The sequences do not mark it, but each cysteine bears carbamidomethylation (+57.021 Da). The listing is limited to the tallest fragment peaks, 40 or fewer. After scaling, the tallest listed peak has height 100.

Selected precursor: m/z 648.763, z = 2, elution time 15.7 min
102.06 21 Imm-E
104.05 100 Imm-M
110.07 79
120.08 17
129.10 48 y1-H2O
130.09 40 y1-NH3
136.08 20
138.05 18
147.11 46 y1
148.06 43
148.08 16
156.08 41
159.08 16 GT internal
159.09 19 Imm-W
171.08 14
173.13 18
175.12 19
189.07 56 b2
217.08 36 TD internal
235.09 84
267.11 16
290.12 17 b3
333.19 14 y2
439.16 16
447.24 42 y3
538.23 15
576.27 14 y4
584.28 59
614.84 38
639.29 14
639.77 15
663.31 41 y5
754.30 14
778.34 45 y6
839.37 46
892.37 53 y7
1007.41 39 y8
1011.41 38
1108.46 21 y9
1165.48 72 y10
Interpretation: MGTDNDSENWK
Conf.: 99%
Competing matches: none
Formula: C52H77N15O22S | Theoretical neutral mass: 1295.5088 Da | Explained intensity: 54% | Protein: L-lactate dehydrogenase B chain (LDHB, P07195) | Protein positions: 219-229 | Protein's organism: Homo sapiens | Neutral mass: 1295.511 Da

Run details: In terms of species, the sample is from Homo sapiens. Experimental condition: method: Q Exactive, LC-MS/MS. The technique used to fragment the peptides was HCD.